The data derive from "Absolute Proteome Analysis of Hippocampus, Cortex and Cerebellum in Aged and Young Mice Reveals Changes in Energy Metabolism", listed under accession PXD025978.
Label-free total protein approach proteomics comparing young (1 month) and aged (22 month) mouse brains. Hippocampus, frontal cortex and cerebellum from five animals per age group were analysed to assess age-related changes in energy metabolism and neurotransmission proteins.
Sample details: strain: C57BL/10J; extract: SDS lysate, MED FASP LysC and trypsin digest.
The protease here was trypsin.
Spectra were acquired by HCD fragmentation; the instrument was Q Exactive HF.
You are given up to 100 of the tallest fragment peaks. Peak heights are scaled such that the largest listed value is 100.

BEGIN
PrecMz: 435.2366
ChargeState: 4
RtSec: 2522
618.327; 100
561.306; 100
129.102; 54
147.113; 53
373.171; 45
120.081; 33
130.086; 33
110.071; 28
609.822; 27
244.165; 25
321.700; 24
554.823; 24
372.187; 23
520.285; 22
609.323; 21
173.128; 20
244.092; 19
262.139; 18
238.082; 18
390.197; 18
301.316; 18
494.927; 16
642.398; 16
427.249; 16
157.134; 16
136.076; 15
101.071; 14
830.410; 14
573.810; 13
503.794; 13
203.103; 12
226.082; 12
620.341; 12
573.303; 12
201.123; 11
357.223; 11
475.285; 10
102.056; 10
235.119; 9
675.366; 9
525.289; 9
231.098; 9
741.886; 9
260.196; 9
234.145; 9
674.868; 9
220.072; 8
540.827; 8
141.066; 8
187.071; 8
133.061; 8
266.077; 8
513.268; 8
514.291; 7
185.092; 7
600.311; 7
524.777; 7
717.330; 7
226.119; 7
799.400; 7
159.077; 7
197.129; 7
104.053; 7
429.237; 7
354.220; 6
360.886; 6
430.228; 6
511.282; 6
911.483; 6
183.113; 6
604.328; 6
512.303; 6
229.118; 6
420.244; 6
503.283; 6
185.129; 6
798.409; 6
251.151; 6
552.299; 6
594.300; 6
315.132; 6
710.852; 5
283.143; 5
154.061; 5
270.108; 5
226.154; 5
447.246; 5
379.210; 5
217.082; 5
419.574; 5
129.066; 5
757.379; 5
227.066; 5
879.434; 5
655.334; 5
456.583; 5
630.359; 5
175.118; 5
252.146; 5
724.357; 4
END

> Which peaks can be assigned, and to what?
147.11 is y1 +K, 262.14 is y2 +D, 390.20 is y3 +Q, 503.28 is y4 +I, 252.15 is y4++, 594.30 is y10++, 513.27 is y13+++ +RPP, 201.12 is b2 +SI, 357.22 is b3 +R, 354.22 is b6++ +PPR, 475.29 is b8++ +LE, 503.79 is b9++ +G, 561.31 is b10++ +D, 618.33 is b11++ +N, 674.87 is b12++ +I, 129.10 is y1-H2O, 130.09 is y1-NH3, 372.19 is y3-H2O, 373.17 is y3-NH3, 183.11 is b2-H2O, 552.30 is b10-H2O++, 609.32 is b11-H2O++, 609.82 is b11-NH3++, 173.13 is a2, 159.08 is EG-CO internal, 187.07 is EG internal, 244.09 is QD internal, 101.07 is immonium Q, 102.06 is immonium E, 675.37 is b12++ M+1

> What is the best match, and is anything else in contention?
- SIRPPRLEGDNIQDK (confident, 99%)